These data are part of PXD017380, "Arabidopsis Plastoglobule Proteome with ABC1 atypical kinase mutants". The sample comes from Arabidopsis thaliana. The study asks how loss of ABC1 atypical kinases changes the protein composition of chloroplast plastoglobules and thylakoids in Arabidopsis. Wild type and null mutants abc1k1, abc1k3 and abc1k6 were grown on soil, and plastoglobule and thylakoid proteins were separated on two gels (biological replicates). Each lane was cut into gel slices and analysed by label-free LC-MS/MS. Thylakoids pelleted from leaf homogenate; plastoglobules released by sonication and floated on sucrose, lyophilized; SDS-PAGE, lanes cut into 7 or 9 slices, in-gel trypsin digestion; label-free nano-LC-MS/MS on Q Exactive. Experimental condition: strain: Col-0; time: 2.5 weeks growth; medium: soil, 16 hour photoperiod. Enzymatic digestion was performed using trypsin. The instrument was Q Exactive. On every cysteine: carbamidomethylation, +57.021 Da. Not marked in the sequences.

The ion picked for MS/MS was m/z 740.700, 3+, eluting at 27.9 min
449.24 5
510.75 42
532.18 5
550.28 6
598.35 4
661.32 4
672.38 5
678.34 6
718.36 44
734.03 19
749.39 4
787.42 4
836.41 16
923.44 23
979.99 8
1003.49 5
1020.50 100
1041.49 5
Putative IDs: {"LQSVGISSGGADGAPSSAQTGGTSK": "90%"}
Mods: none; Elemental formula: C89H150N28O38; Backbone bonds with an ion: 8 of 24; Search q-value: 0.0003; Precursor neutral mass: 2219.078 Da
Peak labels:
mz,ion
449.24,y5
510.75,y11 2+
550.28,y6
598.35,b6
661.32,y7-NH3
678.34,y7
749.39,y8
836.41,y9
923.44,y10
1020.50,y11